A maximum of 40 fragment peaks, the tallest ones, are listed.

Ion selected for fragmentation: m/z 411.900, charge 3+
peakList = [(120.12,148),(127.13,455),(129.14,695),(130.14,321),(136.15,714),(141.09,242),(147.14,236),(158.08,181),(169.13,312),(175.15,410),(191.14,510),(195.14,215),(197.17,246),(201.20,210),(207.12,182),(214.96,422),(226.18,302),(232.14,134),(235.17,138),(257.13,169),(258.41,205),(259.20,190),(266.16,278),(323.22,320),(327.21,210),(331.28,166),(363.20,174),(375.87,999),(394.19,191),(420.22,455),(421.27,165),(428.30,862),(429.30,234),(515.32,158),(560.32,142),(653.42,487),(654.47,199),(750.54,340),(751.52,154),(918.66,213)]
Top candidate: M(+15.99)APPAPPKPVGR (confident)
Molecular formula: C55H92N16O14S
Calculated monoisotopic mass: 1232.6700 Da
Matched intensity: 50%
Bond coverage: 9 of 11
Protein's organism: Trypanosoma brucei
Measured neutral mass: 1232.678 Da
Annotated peaks:
* 375.87 = y7 2+
* 428.30 = y4
* 191.14 = a2
* 653.42 = y6
* 214.96 = y4 2+
* 175.15 = y1
* 750.54 = y7
* 429.30 = y4 13C
* 918.66 = y9
* 201.20 = b2-H2O
* 327.21 = y6 2+
* 654.47 = y6 13C
* 207.12 = b4 2+
* 158.08 = y1-NH3
* 363.20 = y11 3+
* 331.28 = y3
* 751.52 = y7 13C
* 120.12 = a1
* 232.14 = y2

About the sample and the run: Biological source: Trypanosoma brucei. Recorded for this sample: strain: procyclic form 29-13; material: mitochondrial extract; extract: streptavidin pulldown of biotinylated proteins; genotype: RESC8-TurboID, RESC14 RNAi. The protease here was trypsin. MS/MS on Orbitrap Fusion Lumos, fragmentation by HCD. Low-resolution MS/MS; allow 0.5 m/z on fragment masses.